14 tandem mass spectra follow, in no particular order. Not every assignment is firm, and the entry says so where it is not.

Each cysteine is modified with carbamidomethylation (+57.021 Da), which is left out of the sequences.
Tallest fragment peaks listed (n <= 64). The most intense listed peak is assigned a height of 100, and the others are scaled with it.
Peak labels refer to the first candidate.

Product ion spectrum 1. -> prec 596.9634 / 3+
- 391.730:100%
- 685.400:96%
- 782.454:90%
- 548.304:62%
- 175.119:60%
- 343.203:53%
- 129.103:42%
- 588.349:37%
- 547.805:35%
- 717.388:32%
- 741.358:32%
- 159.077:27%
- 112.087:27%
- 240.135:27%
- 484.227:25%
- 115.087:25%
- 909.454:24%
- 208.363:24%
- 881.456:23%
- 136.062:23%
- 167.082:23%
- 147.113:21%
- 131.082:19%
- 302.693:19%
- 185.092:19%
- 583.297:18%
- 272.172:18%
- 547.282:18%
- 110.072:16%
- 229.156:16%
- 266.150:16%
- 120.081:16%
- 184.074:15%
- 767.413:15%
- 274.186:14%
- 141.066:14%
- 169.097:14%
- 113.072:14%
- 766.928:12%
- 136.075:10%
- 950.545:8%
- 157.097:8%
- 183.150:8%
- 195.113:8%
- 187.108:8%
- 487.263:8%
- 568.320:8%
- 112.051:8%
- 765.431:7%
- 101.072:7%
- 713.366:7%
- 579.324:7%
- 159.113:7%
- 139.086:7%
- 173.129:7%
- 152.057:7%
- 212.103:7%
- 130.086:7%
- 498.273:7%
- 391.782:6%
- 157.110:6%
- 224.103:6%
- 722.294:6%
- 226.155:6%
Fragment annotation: y1 +R 175.119 | y5 588.349 | y6 +P 685.400 | y6^2+ 343.203 | y7 +P 782.454 | y7^2+ 391.730 | y9 +PA 950.545 | b2 +GT 159.077 | y1-H2O 157.110 | y7-NH3 765.431 | y14-H3PO4^2+ 717.388 | y15-H3PO4^2+ 766.928 | b2-H2O 141.066 | b3-H2O 240.135 | b8-H3PO4 741.358 | b10-H3PO4 909.454 | a2 131.082 | internal-PS-CO 157.097 | internal-VS-CO 159.113 | internal-PS-H2O 167.082 | internal-PA 169.097 | internal-PS 185.092 | internal-VS 187.108 | internal-PP 195.113 | internal-PAP 266.150 | immonium R-NH3 112.087
Peptide candidates:
- GTVSGRNS[Phospho]PAPPSVLNR: 0.80
- GTVS[Phospho]GRNSPAPPSVLNR: 0.10
Localization is not certain.
Organism: Neurospora crassa
Observed mass: 1787.868 Da

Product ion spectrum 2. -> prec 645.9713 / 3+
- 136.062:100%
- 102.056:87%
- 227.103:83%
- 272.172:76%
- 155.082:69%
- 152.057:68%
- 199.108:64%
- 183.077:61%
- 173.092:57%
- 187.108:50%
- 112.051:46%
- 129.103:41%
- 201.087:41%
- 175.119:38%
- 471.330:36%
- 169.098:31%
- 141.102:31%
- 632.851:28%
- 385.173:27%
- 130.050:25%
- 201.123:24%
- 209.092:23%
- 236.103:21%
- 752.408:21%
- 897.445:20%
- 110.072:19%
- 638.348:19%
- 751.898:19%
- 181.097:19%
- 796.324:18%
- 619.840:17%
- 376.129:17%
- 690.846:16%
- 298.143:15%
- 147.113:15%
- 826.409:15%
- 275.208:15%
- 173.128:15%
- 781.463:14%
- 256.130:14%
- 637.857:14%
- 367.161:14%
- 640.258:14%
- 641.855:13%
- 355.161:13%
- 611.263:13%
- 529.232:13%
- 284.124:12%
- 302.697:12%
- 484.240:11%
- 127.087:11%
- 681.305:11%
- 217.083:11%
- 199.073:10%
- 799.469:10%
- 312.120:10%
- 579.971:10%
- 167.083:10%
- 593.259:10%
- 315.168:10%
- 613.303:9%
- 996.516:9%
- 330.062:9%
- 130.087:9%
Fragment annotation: y1 +K 147.113 | y2 +K 275.208 | y4 +PV 471.330 | y7 +STS[Phospho] 826.409 | y8 +A 897.445 | y9 +V 996.516 | y13^2+ 690.846 | b2 +EA 201.087 | y1-H2O 129.103 | y1-NH3 130.087 | y8-H3PO4 799.469 | y13-H3PO4^2+ 641.855 | b2-H2O 183.077 | b3-H2O 312.120 | a1 102.056 | a2 173.092 | internal-PAS 256.130 | internal-AEP 298.143 | internal-EPAS 385.173 | internal-PASEV 484.240
Peptide candidates:
- EAEPEPASEVASTS[Phospho]PVKK: 0.60
- EAEPEPASEVAS[Phospho]TSPVKK: 0.20
- EAEPEPASEVAST[Phospho]SPVKK: 0.10
Localization is not certain.
Organism: Neurospora crassa
Observed mass: 1934.892 Da

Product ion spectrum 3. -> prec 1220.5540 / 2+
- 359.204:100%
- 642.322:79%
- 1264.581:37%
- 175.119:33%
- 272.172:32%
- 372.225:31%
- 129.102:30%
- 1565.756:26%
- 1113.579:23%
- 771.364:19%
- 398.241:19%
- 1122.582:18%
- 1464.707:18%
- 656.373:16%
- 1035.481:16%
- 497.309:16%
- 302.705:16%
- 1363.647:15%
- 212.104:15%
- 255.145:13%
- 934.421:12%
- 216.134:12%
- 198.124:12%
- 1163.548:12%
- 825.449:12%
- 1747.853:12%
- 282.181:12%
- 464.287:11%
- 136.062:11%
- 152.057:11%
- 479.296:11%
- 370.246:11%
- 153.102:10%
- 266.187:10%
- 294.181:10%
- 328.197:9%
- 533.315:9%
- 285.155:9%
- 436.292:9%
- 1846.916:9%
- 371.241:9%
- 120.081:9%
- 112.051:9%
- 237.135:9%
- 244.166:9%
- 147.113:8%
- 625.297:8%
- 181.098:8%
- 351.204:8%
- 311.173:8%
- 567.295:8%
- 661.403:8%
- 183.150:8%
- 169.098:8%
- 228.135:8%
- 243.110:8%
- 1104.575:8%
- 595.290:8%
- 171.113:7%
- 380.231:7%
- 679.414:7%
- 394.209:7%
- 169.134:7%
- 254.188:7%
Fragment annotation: y1 +R 175.119 | y2 +P 272.172 | y3 +S 359.204 | y6 +PAD 642.322 | y7 +E 771.364 | y8 +Y 934.421 | y9 +T 1035.481 | y10 +Q 1163.548 | y11 +T 1264.581 | y12 +V 1363.647 | y13 +T 1464.707 | y14 +T 1565.756 | b2 +KS 216.134 | b5 +S[Phospho]IV 595.290 | y2-NH3 255.145 | y6-NH3 625.297 | y16-H3PO4 1747.853 | y17-H3PO4 1846.916 | b2-H2O 198.124 | b3-H3PO4 285.155 | b4-H3PO4 398.241 | b5-H3PO4 497.309 | a5 567.295 | internal-PA 169.098
Peptide candidates:
- KSS[Phospho]IVS[Phospho]ITTVTQTYEPADSPR: 0.70
- KS[Phospho]SIVS[Phospho]ITTVTQTYEPADSPR: 0.25
Localization is not certain.
Organism: Neurospora crassa
Observed mass: 2439.093 Da

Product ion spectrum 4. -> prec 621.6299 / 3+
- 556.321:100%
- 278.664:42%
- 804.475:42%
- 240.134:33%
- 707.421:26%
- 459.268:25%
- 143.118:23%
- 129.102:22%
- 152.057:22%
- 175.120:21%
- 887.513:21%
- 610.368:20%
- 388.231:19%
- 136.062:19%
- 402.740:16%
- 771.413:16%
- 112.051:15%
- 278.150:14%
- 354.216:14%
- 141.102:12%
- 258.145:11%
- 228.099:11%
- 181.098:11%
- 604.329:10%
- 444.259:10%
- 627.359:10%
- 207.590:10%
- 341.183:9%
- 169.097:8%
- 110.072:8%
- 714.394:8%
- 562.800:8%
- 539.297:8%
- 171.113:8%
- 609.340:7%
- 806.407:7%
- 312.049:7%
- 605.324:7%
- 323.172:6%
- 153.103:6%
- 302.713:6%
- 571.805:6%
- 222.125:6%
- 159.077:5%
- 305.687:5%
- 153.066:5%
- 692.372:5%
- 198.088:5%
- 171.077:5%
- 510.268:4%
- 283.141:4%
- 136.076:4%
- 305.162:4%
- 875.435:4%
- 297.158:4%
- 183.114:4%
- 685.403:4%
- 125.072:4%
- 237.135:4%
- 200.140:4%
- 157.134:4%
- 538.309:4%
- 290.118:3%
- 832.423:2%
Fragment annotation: y1 +R 175.120 | y4 +GGV 388.231 | y5 +A 459.268 | y6 +P 556.321 | y6^2+ 278.664 | y7 +A 627.359 | y8 +S 714.394 | y9 +G 771.413 | b2 +GL 171.113 | b5 +TTH 510.268 | b6 +V 609.340 | y6-NH3 539.297 | b2-H2O 153.103 | b7-H3PO4 692.372 | a2 143.118 | internal-APA 240.134 | internal-PAGG 283.141 | internal-APAG 297.158 | immonium H 110.072
Peptide candidates:
- GLTTHVT[Phospho]GGSTGSAPAGGVR: 0.50
- GLTTHVTGGS[Phospho]TGSAPAGGVR: 0.35
- GLTTHVTGGST[Phospho]GSAPAGGVR: 0.15
Localization is not certain.
Organism: Neurospora crassa
Observed mass: 1861.868 Da

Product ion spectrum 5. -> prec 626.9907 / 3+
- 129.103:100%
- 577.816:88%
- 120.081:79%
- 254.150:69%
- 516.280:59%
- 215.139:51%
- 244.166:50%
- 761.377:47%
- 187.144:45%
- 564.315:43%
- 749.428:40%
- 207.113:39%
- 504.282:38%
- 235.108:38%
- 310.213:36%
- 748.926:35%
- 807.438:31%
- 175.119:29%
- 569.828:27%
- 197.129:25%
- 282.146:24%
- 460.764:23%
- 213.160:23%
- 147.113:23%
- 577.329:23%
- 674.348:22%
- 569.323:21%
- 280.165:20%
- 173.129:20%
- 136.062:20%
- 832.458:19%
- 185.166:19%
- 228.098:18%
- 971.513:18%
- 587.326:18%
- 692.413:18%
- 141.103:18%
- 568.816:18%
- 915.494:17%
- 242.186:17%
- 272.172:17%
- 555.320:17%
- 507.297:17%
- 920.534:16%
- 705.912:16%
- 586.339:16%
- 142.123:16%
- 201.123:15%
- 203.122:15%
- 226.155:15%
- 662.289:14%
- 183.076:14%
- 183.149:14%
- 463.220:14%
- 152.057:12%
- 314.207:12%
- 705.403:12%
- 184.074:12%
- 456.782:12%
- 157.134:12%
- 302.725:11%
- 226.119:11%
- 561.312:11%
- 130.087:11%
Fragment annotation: y1 +K 147.113 | y5 516.280 | y6 +A 587.326 | y7 +S 674.348 | y8 +S 761.377 | y10 +PL 971.513 | b2 +LT 215.139 | y1-H2O 129.103 | y1-NH3 130.087 | y2-NH3 201.123 | b2-H2O 197.129 | b3-H2O 310.213 | a2 187.144 | internal-TLV 314.207
Peptide candidates:
- LTLVVTNS[Phospho]PLSSAPNSAK: 0.80
- LTLVVT[Phospho]NSPLSSAPNSAK: 0.10
Localization is not certain.
Organism: Neurospora crassa
Observed mass: 1877.950 Da

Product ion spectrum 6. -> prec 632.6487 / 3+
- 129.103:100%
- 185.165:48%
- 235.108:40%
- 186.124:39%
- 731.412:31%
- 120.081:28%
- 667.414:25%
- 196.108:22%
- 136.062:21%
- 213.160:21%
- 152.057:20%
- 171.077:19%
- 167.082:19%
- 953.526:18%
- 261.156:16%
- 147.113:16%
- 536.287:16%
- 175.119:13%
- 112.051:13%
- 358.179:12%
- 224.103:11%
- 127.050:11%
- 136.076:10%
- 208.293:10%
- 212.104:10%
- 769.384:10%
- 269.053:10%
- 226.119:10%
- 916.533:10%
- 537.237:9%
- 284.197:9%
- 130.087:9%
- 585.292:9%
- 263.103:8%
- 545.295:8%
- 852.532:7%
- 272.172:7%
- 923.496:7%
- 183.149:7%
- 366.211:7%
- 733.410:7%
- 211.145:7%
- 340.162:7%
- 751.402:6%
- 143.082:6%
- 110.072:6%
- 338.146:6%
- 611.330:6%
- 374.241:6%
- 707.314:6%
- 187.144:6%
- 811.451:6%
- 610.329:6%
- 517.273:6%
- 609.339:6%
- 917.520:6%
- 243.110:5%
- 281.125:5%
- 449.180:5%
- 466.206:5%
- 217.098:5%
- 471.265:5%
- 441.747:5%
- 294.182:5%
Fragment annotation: y1 +K 147.113 | y2 +N 261.156 | y3 +I 374.241 | y6 +PLM[Oxidation] 731.412 | y6^2+ 366.211 | y8 +GK 916.533 | b2 +TS[Phospho] 269.053 | y1-H2O 129.103 | y1-NH3 130.087 | y6-CH4SO 667.414 | y8-CH4SO 852.532 | b2-H3PO4 171.077
Peptide candidates:
- TS[Phospho]PNQASTIGKPLM[Oxidation]INK: 0.75
- T[Phospho]SPNQASTIGKPLM[Oxidation]INK: 0.10
Localization is not certain.
Organism: Neurospora crassa
Observed mass: 1894.924 Da

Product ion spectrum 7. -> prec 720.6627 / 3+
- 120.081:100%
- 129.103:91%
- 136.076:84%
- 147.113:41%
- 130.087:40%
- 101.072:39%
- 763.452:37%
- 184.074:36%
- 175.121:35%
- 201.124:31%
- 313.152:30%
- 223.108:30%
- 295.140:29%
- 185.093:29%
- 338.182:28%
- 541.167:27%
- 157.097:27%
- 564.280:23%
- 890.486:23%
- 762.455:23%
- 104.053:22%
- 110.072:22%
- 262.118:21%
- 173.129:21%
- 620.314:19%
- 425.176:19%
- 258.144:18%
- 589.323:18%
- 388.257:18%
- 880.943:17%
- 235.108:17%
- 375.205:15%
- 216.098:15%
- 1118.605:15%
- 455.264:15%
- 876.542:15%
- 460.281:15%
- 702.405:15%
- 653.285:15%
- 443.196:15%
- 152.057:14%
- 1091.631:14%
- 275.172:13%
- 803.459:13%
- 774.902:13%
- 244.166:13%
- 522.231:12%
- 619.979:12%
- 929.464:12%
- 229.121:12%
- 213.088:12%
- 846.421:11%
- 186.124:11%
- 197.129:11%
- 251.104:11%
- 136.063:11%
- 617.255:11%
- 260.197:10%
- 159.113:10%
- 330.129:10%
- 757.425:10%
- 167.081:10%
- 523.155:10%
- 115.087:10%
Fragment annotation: y1 +K 147.113 | y2 +L 260.197 | y4 +EA 460.281 | y5 +E 589.323 | y6 +I 702.405 | y7 +T 803.459 | y8 +S 890.486 | y10 +DL 1118.605 | b5 541.167 | y1-H2O 129.103 | y1-NH3 130.087 | b5-H3PO4 443.196 | b5-H2O 523.155 | immonium M 104.053
Peptide candidates:
- TS[Phospho]ASNPMSSVDLSTIEEALK: 0.40
- T[Phospho]SASNPMSSVDLSTIEEALK: 0.35
- TSAS[Phospho]NPMSSVDLSTIEEALK: 0.15
Localization is not certain.
Organism: Neurospora crassa
Observed mass: 2158.966 Da

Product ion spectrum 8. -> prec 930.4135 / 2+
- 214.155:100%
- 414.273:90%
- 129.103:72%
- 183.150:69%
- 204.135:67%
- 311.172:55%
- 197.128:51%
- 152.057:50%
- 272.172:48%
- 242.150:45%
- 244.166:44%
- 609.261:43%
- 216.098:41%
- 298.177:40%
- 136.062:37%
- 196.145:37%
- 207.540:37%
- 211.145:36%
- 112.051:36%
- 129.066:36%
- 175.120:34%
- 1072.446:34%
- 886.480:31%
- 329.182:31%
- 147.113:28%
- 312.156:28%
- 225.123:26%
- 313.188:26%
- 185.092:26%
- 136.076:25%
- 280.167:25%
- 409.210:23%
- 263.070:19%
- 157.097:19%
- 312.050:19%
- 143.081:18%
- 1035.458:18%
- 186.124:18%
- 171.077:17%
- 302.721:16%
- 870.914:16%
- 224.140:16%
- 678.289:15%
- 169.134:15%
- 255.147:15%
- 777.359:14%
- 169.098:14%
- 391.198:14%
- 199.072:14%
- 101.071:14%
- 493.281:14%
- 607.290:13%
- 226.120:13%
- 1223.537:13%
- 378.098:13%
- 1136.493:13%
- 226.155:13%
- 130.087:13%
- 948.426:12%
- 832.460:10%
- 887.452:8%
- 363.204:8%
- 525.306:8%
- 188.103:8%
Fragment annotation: y1 +K 147.113 | y2 +P 244.166 | y5 +PTS[Phospho] 609.261 | b2 +QI 242.150 | b3 +S 329.182 | y1-H2O 129.103 | y1-NH3 130.087 | y2-H2O 226.155 | y3-H3PO4 313.188 | y6-H3PO4 678.289 | y7-H3PO4 777.359 | y9-H3PO4 948.426 | y10-H3PO4 1035.458 | y11-H3PO4 1136.493 | y12-H3PO4 1223.537 | b2-H2O 224.140 | b2-NH3 225.123 | b3-H2O 311.172 | b3-NH3 312.156 | b4-NH3 409.210 | a1 101.071 | a2 214.155 | internal-ISP-H2O 280.167 | internal-ISP 298.177
Peptide candidates:
- QISPLSTSGNVS[Phospho]PTS[Phospho]PK: 0.95
Molecular formula: C72H124N20O33P2
Bonds covered: 5 of 16
Organism: Neurospora crassa
Observed mass: 1858.812 Da

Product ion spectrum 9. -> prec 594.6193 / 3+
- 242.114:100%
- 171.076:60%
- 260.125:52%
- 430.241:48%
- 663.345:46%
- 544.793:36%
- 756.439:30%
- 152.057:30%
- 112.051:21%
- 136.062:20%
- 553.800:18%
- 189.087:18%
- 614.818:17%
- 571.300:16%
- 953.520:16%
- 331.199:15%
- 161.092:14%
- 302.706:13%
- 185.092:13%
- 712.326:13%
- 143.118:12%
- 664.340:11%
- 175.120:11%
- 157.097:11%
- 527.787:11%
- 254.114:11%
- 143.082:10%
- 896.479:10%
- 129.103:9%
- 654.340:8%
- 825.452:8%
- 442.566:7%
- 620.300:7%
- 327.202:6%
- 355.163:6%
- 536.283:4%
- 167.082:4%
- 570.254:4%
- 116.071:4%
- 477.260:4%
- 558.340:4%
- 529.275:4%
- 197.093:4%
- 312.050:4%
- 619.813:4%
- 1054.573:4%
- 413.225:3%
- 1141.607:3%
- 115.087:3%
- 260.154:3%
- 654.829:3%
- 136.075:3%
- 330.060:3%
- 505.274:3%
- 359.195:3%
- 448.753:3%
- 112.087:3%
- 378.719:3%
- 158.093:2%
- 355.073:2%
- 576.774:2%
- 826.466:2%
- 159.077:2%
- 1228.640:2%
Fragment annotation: y1 +R 175.120 | y4 +PSA 430.241 | y5 +K 558.340 | y7 +PT 756.439 | y7^2+ 378.719 | y11^2+ 576.774 | y12^2+ +S 620.300 | y14^2+ +PS 712.326 | b2 +TS 189.087 | b3 +A 260.125 | b4 +V 359.195 | y1-NH3 158.093 | y8-H3PO4 825.452 | y8-H3PO4^2+ 413.225 | y9-H3PO4 896.479 | y9-H3PO4^2+ 448.753 | y10-H3PO4 953.520 | y10-H3PO4^2+ 477.260 | y11-H3PO4 1054.573 | y11-H3PO4^2+ 527.787 | y12-H3PO4 1141.607 | y12-H3PO4^2+ 571.300 | y13-H3PO4 1228.640 | y13-H3PO4^2+ 614.818 | y14-H3PO4^2+ 663.345 | b2-H2O 171.076 | b3-H2O 242.114 | a2 161.092 | a4 331.199 | internal-PS-CO 157.097 | internal-SA 159.077 | internal-PS-H2O 167.082 | internal-PS 185.092 | internal-PTK 327.202 | immonium R-NH3 112.087
Peptide candidates:
- TSAVPSSTGAS[Phospho]PTKPSAR: 0.99
Molecular formula: C70H121N22O30P
Bonds covered: 9 of 17
Organism: Neurospora crassa
Observed mass: 1780.836 Da

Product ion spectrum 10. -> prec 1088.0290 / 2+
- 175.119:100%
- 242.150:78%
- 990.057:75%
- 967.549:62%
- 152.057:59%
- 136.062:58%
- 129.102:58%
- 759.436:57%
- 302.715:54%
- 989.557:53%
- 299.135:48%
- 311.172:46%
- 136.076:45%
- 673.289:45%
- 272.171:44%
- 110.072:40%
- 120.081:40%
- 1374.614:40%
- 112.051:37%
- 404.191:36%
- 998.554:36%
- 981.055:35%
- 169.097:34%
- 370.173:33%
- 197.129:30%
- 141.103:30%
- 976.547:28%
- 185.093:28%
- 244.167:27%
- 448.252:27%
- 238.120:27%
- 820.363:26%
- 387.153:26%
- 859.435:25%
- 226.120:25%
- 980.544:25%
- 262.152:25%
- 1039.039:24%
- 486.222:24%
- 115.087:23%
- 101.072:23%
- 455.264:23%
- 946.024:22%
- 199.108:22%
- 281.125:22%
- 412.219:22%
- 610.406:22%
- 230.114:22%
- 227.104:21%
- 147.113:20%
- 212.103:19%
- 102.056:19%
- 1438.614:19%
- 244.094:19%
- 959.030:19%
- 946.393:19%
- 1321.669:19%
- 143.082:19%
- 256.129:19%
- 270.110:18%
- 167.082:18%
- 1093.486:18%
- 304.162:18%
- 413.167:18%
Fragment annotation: y1 +R 175.119 | y2 +S 262.152 | y4 +SV 448.252 | y7 +PTL 759.436 | b2 +AA 143.082 | b3 +V 242.150 | y15-H3PO4 1321.669 | a2 115.087 | p-H3PO4^2+ 1039.039 | immonium Q 101.072 | immonium H 110.072
Peptide candidates:
- AAVLQSSVGGGHGAGS[Phospho]PTLSVSR: 0.85
Molecular formula: C87H148N29O34P
Bonds covered: 6 of 22
Organism: Neurospora crassa
Observed mass: 2174.043 Da

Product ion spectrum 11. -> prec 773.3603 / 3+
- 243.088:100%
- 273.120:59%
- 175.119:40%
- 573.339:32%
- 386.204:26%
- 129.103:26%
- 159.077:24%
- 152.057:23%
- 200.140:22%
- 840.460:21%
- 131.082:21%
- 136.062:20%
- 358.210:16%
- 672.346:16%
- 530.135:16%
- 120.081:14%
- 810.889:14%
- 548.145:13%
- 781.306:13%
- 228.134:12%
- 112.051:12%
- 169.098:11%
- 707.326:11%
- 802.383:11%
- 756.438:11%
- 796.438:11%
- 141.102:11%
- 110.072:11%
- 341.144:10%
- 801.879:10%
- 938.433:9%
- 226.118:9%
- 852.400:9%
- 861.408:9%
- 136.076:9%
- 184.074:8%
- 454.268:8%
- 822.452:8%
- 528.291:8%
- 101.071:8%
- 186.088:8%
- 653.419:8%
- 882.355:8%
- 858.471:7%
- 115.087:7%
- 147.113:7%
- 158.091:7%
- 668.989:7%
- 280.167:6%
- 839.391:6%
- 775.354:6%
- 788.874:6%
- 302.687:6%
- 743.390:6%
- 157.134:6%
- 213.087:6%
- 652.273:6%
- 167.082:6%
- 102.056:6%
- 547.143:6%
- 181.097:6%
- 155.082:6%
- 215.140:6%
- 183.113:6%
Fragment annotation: y1 +R 175.119 | y5 573.339 | y8 +PTS[Phospho] 938.433 | b2 +SA 159.077 | b3 +N 273.120 | b4 +L 386.204 | y1-NH3 158.091 | y3-NH3 358.210 | y8-H3PO4 840.460 | y15-H3PO4^2+ 810.889 | y16-H3PO4^2+ 861.408 | a2 131.082 | internal-PQD 341.144 | internal-PQDSSH 652.273 | immonium Q 101.071 | immonium E 102.056 | immonium H 110.072
Peptide candidates:
- SANLITPQDSSHEPTS[Phospho]PTSLR: 0.70
- SANLITPQDSSHEPT[Phospho]SPTSLR: 0.10
Localization is not certain.
Observed mass: 2317.059 Da

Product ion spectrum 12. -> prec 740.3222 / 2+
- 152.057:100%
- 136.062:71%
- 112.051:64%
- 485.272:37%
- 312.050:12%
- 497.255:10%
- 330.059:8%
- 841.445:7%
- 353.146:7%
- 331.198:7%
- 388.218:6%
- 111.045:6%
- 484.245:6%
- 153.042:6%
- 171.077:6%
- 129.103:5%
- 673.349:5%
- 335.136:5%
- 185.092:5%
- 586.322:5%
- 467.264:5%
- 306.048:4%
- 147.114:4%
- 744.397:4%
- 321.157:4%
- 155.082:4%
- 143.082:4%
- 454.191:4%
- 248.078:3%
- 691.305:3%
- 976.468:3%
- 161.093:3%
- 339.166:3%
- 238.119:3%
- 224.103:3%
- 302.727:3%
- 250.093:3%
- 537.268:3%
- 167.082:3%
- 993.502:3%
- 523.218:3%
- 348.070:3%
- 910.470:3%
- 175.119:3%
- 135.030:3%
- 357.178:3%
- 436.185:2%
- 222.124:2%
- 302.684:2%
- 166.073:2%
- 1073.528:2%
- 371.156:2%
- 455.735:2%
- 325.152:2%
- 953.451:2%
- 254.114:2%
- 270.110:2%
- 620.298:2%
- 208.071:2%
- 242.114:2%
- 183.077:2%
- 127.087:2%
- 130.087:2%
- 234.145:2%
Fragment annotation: y1 +K 147.114 | y2 +S 234.145 | y3 +P 331.198 | y4 +G 388.218 | y5 +P 485.272 | y6 +T 586.322 | y7 +S 673.349 | y8 +A 744.397 | y9 +P 841.445 | b2 +[Gln->pyro-Glu]-QA 183.077 | b3 +S 270.110 | b4 +T 371.156 | y1-H2O 129.103 | y1-NH3 130.087 | y5-H2O 467.264 | y10-H3PO4 910.470 | y10-H3PO4^2+ 455.735 | b4-H2O 353.146 | b5-H2O 454.191 | a2 155.082 | a3 242.114 | internal-PGPS 339.166 | internal-PAST 357.178
Peptide candidates:
- [Gln->pyro-Glu]-QASTTS[Phospho]PASTPGPSK: 0.95
Molecular formula: C58H95N16O27P
Bonds covered: 12 of 14
Organism: Neurospora crassa
Observed mass: 1478.630 Da

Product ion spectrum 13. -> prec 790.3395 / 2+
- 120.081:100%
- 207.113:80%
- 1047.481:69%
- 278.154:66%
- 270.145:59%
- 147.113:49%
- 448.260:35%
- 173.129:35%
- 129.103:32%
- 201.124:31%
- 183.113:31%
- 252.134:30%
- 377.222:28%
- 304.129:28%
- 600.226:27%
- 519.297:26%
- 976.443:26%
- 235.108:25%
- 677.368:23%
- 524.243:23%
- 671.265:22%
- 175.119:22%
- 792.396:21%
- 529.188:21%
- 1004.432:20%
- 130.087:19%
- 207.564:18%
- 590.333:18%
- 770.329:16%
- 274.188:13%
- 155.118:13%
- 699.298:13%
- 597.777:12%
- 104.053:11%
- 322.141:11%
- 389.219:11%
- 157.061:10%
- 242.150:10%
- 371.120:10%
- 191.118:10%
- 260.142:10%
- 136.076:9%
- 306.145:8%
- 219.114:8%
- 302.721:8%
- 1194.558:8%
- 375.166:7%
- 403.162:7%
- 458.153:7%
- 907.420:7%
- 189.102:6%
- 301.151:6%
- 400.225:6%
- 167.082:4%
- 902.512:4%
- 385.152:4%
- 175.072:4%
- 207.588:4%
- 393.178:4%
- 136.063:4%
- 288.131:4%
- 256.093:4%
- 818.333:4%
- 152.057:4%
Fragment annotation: y1 +K 147.113 | y2 +M 278.154 | y3 +V 377.222 | y4 +A 448.260 | y5 +A 519.297 | y6 +A 590.333 | y7 +S 677.368 | y8 +D 792.396 | y9 +D 907.420 | b2 +LS 201.124 | y1-H2O 129.103 | y1-NH3 130.087 | y2-H2O 260.142 | y10-H3PO4 976.443 | y11-H3PO4 1047.481 | y11-H3PO4^2+ 524.243 | y12-H3PO4 1194.558 | y12-H3PO4^2+ 597.777 | b2-H2O 183.113 | b3-H2O 270.145 | a2 173.129 | internal-SS-H2O 157.061 | internal-SS 175.072 | internal-FA-CO 191.118 | internal-SF-CO 207.113 | internal-FA 219.114 | internal-SF 235.108 | internal-AAV 242.150 | internal-SAAA 301.151 | internal-SSF-H2O 304.129 | internal-SFA 306.145 | internal-SSF 322.141 | internal-SSFA 393.178 | immonium M 104.053 | immonium F 120.081
Peptide candidates:
- LSSFAS[Phospho]DDSAAAVMK: 0.99
Molecular formula: C63H103N16O27PS
Bonds covered: 10 of 14
Organism: Neurospora crassa
Observed mass: 1578.664 Da

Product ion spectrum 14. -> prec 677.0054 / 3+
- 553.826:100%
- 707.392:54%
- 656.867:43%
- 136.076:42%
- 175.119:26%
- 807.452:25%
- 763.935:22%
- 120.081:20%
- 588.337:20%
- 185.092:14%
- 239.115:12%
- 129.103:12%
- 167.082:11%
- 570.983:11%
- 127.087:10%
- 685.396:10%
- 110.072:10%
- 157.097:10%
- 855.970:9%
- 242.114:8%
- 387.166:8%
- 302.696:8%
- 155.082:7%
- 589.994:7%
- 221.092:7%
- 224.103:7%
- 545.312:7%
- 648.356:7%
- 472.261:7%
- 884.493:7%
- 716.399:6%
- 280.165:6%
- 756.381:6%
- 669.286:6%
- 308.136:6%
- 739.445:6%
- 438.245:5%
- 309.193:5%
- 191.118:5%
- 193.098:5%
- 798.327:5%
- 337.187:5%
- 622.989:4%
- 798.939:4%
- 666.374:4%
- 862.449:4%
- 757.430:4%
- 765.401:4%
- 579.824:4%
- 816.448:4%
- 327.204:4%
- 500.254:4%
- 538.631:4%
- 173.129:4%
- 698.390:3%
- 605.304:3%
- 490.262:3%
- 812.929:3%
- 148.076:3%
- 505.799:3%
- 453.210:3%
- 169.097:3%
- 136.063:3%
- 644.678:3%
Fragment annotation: y1 +R 175.119 | y6 588.337 | y7 +P 685.396 | y11^2+ 553.826 | y15^2+ 812.929 | b2 +YG 221.092 | b7 756.381 | y11-NH3^2+ 545.312 | y13-H3PO4^2+ 656.867 | y14-H3PO4^2+ 707.392 | y15-H3PO4^2+ 763.935 | y16-H3PO4^2+ 807.452 | y17-H3PO4^2+ 855.970 | y18-H3PO4^2+ 884.493 | b4-H2O 387.166 | b5-H2O 500.254 | a2 193.098 | internal-GP-CO 127.087 | internal-GV-CO 129.103 | internal-GP 155.082 | internal-GV 157.097 | internal-PS-H2O 167.082 | internal-AP 169.097 | internal-PS 185.092 | internal-GPS-H2O 224.103 | internal-TH 239.115 | internal-GPS 242.114 | immonium H 110.072 | immonium Y 136.076
Peptide candidates:
- YGPSITHS[Phospho]PPRAPGVTGVR: 0.90
- YGPSIT[Phospho]HSPPRAPGVTGVR: 0.05
Localization is not certain.
Molecular formula: C86H138N27O28P
Bonds covered: 7 of 18
Organism: Neurospora crassa
Observed mass: 2027.994 Da

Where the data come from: The sample was prepared from Neurospora crassa. Digested with trypsin. The measurements were made on Q Exactive.